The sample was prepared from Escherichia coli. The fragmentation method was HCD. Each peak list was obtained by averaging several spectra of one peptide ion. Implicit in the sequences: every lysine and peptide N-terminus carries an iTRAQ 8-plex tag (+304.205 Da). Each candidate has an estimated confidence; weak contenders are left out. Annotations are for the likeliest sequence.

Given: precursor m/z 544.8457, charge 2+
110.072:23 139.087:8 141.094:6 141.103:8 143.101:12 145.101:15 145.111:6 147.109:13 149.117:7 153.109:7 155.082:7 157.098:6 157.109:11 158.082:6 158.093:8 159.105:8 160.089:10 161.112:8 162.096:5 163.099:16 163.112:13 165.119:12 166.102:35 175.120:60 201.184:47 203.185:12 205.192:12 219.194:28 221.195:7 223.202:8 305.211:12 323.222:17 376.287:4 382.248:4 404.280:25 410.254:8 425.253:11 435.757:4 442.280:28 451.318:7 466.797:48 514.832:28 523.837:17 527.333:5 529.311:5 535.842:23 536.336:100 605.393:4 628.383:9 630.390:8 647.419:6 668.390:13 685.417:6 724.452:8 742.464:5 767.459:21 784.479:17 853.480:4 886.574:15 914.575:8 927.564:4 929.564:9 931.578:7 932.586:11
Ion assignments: 175.120 = y1, 442.280 = y4, 685.417 = y6, 404.280 = b1, 647.419 = b3, 914.575 = b6, 157.109 = y1-H2O, 158.093 = y1-NH3, 425.253 = y4-NH3, 668.390 = y6-NH3, 630.390 = b3-NH3, 376.287 = a1, 886.574 = a6, 535.842 = precursor-H2O(2+), 536.336 = precursor-NH3(2+), 305.211 = tag ion
Candidate: VSRPGLR (95%)
Elemental formula: C40[13C]7H85N16[15N]O12
Monoisotopic mass: 1087.6769 Da
Protein match: Small ribosomal subunit protein uS8 (rpsH, P0A7W7)
Residues: 78-84